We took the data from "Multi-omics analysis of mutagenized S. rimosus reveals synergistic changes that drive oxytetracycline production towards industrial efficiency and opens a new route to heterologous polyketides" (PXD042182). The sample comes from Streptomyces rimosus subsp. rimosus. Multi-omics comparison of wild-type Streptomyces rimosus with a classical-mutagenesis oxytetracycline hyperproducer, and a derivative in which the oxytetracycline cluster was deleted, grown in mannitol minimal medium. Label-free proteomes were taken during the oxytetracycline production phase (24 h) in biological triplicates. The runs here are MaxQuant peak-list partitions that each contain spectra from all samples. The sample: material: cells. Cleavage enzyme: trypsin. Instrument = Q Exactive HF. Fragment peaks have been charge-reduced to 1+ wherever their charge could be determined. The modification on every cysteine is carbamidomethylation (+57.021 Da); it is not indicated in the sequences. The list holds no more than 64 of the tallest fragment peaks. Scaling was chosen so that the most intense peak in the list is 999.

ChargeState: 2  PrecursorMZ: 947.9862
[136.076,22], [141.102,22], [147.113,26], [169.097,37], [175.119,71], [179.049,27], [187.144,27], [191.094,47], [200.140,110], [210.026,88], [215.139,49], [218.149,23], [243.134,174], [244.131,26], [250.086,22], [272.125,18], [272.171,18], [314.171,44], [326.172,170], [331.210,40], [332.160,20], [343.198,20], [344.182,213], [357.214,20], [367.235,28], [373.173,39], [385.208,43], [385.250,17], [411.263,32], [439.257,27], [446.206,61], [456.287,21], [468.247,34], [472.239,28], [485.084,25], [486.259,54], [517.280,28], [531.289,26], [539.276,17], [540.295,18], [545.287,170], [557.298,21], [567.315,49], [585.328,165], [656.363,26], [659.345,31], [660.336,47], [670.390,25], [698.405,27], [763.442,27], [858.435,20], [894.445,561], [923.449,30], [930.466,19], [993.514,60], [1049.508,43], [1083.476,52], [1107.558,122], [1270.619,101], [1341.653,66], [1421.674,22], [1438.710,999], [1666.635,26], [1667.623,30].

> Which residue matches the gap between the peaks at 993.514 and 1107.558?
A residue mass of 114.043, that of asparagine (N), matches the observed gap of 114.044.

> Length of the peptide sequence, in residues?
It has 17 residues.

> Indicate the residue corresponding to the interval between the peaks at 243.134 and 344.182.
Measured gap 101.048 versus residue mass 101.048: a match to threonine (T).

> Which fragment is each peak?
  175.12 y1
  331.21 y3
  531.29 y5
  660.34 y6
  894.45 y8
  993.51 y9
  1107.56 y10
  1270.62 y11
  1341.65 y12
  1438.71 y13
  243.13 b2
  344.18 b3
  1421.67 y13-NH3
  326.17 b3-H2O
  439.26 b4-H2O
  215.14 a2
  141.10 internal-PA-CO
  169.10 internal-PA
  332.16 internal-PAY
  446.21 internal-PAYN
  136.08 Imm-Y

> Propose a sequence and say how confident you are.
LETLPAYNVPHEAEGVR
Est. probability: 0.99